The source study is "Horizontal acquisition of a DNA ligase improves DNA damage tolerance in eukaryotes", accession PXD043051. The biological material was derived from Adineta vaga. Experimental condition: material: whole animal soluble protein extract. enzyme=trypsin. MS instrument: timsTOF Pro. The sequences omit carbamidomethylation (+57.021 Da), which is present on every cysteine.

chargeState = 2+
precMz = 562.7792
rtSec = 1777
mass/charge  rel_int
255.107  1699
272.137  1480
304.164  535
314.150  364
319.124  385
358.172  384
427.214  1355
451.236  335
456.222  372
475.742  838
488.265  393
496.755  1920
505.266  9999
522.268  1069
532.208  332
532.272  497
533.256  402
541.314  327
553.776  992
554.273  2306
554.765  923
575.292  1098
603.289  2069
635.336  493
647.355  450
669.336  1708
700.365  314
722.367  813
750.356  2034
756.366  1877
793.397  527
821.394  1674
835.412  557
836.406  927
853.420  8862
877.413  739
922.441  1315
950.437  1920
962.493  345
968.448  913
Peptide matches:
#1 DRPSFFAER	99%
Monoisotopic mass: 1123.5411 Da
Cleavages seen: 8 of 8
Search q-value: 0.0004
Measured neutral mass: 1123.544 Da
Peak annotations:
b2-NH3	255.11
b2	272.14
y2	304.16
y3-NH3	358.17
y7^2	427.21
b4	456.22
internal-RPSF	488.27
y8-NH3^2	496.76
y8^2	505.27
y4	522.27
precursor-H2O^2	553.78
a5	575.29
b5	603.29
y5	669.34
a6	722.37
b6	750.36
y6	756.37
a7	793.40
b7	821.39
y7-H2O	835.41
y7	853.42
a8	922.44
b8	950.44